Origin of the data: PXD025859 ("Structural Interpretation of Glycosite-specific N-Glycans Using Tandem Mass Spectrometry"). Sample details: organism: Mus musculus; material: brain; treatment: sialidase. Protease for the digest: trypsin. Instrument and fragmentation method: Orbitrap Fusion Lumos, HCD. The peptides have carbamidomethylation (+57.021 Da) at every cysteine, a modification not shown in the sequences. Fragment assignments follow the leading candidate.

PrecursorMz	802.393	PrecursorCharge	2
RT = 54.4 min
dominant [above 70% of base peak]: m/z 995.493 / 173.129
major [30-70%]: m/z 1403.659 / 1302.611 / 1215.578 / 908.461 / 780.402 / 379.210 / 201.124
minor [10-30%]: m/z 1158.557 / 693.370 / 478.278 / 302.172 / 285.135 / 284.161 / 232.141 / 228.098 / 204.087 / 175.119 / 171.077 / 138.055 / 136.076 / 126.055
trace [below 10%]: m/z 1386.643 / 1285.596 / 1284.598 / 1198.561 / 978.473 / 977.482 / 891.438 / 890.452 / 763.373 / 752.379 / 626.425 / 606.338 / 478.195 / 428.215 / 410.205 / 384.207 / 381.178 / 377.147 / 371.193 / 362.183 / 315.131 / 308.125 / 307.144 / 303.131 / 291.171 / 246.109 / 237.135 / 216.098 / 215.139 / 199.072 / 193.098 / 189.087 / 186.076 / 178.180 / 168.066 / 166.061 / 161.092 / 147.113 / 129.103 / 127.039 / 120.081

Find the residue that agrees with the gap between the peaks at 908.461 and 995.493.
A gap of 87.032 fits serine (S), residue mass 87.032.

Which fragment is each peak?
y1 +R (175.119) | y2 +G (232.141) | y3 +F (379.210) | y4 +V (478.278) | y5 +Q (606.338) | y6 +S (693.370) | y7 +S (780.402) | y8 +Q (908.461) | y9 +S (995.493) | y10 +Y (1158.557) | y11 +G (1215.578) | y12 +S (1302.611) | y13 +T (1403.659) | b2 +SI (201.124) | b3 +T (302.172) | y3-NH3 (362.183) | y7-NH3 (763.373) | y8-H2O (890.452) | y8-NH3 (891.438) | y9-H2O (977.482) | y9-NH3 (978.473) | y11-NH3 (1198.561) | y12-H2O (1284.598) | y12-NH3 (1285.596) | y13-NH3 (1386.643) | b3-H2O (284.161) | b4-H2O (371.193) | b5-H2O (428.215) | a2 (173.129) | int. TS-CO (161.092) | int. TS-H2O (171.077) | int. TS (189.087) | int. IT (215.139) | int. SQ (216.098) | int. TSG-H2O (228.098) | int. TSG (246.109) | int. SQS (303.131) | int. SGY (308.125) | imm. F (120.081) | imm. Y (136.076)

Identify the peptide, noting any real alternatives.
SITSGYSQSSQVFGR (99%)